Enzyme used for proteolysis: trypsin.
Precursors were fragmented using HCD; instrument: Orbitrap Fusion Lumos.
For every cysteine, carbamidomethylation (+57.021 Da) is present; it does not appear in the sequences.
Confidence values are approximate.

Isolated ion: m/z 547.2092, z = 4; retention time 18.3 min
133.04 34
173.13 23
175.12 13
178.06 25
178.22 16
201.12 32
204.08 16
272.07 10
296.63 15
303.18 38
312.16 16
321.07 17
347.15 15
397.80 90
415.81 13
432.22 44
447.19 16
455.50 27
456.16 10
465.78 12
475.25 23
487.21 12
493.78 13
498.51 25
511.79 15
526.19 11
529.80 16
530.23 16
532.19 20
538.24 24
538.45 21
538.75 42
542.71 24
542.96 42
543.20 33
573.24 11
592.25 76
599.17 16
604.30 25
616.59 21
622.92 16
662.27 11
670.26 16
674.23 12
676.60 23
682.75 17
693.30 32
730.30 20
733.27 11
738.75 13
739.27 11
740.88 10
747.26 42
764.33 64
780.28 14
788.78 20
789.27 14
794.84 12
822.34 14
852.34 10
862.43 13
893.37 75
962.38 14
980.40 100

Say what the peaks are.
175.12 y1
303.18 y2
432.22 y3
592.25 y4
296.63 y4++
693.30 y5
347.15 y5++
822.34 y6
730.30 y11++
487.21 y11+++
321.07 b2
599.17 b4
682.75 b11++
455.50 b11+++
747.26 b12++
498.51 b12+++
532.19 b13+++
674.23 b11-NH3++
738.75 b12-NH3++
788.78 b13-H2O++
789.27 b13-NH3++
133.04 a1
542.71 prec-H2O++++
542.96 prec-NH3++++
543.20 prec-NH3++++ isotope

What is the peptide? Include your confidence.
CCYDGAHRNDDETCEQR
How sure: firm
Likely interfering peptide: LSECEEQAK, 2+, precursor 547.25. Ions: b2 201.12, y4 475.25, y5 604.30, y6 764.33, y7 893.37, y8 980.40